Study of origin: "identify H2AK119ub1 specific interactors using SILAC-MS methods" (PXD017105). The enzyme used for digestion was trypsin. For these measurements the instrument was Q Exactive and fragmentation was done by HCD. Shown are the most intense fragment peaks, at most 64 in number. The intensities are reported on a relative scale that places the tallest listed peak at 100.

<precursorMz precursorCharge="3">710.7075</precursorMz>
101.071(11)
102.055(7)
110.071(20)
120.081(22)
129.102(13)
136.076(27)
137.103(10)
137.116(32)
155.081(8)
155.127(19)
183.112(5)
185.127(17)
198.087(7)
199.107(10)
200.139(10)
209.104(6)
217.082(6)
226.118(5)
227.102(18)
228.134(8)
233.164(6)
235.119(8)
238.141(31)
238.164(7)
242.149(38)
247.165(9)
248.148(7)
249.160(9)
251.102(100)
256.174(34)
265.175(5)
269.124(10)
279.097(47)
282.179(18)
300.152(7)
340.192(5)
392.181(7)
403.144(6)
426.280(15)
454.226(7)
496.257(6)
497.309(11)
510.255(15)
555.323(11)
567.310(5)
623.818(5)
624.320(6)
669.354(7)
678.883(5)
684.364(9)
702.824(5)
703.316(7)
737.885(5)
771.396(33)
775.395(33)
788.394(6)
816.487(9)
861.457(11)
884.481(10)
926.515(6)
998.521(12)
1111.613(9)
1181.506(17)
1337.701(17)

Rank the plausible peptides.
DYIQK[Label:13C(6)15N(2)]HPELNISEEGITK[Label:13C(6)15N(2)] (confident)

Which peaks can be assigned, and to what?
[(155.127, "y1"), (256.174, "y2"), (426.280, "y4"), (555.323, "y5"), (684.364, "y6"), (771.396, "y7"), (884.481, "y8"), (998.521, "y9"), (1111.613, "y10"), (1337.701, "y12"), (669.354, "y12++"), (737.885, "y13++"), (926.515, "y16++"), (279.097, "b2"), (392.181, "b3"), (510.255, "b8++"), (623.818, "b10++"), (788.394, "b13++"), (137.116, "y1-H2O"), (238.164, "y2-H2O"), (861.457, "y15-NH3++"), (775.395, "b6-H2O"), (251.102, "a2"), (199.107, "int PE-CO"), (200.139, "int LN-CO"), (217.082, "int SE"), (227.102, "int PE"), (228.134, "int LN"), (235.119, "int HP"), (242.149, "int IQ"), (265.175, "int QK[Label:13C(6)15N(2)]"), (403.144, "int SEEG"), (454.226, "int PELN"), (567.310, "int PELNI"), (101.071, "Q immonium"), (102.055, "E immonium"), (110.071, "H immonium"), (136.076, "Y immonium"), (624.320, "b10++ iso1")]

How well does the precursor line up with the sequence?
Calculation gives m/z 710.7065, hence an error of +1.5 ppm.

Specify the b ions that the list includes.
b2, b3, b8, b10 and b13.